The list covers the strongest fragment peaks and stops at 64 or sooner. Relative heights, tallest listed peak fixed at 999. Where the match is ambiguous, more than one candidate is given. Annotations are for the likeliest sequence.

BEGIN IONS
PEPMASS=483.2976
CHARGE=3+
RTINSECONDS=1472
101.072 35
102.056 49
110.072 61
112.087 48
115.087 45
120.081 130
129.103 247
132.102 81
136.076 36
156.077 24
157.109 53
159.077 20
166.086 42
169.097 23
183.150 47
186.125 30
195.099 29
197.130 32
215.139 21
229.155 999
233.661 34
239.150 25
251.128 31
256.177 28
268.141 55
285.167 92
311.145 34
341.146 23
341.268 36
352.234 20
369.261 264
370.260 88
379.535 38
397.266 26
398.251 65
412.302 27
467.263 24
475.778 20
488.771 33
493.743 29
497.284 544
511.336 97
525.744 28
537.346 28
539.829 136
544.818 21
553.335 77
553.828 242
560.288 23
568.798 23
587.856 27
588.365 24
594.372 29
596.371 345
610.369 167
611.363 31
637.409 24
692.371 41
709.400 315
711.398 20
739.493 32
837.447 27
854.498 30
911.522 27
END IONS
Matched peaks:
132.102 → y1
229.155 → y2
739.493 → y6
911.522 → y8
256.177 → b2
369.261 → b3
233.661 → b4++
537.346 → b5
594.372 → b6
709.400 → b7
497.284 → b9++
553.828 → b10++
610.369 → b11++
587.856 → y11-H2O++
239.150 → b2-NH3
352.234 → b3-NH3
692.371 → b7-NH3
488.771 → b9-NH3++
544.818 → b10-H2O++
341.268 → a3
169.097 → internal-PA
285.167 → internal-QR
341.146 → internal-PAGD
398.251 → internal-QRL
511.336 → internal-QRLL
101.072 → imm. Q
112.087 → imm. R-NH3
Hits:
- RVLPAGDQRLLPL (almost certain, 99%)
Mods: none
Formula: C65H114N20O17
Share of listed intensity explained: 62%
Bonds covered: 10 of 12
Protein's organism: Nitrospira moscoviensis
Stretches of unproven order: R1-V2, Q8-R9

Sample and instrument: The material is from Nitrospira moscoviensis. Experimental condition: strain: M-1; genome: NZ_CP011801.1; material: cells; medium: NOB mineral salts medium with nitrite; setting: membrane bioreactor, steady state; extract: membrane protein fraction (DDM solubilised). Peptides were generated by digestion with chymotrypsin. Mass spectrometer: Q Exactive.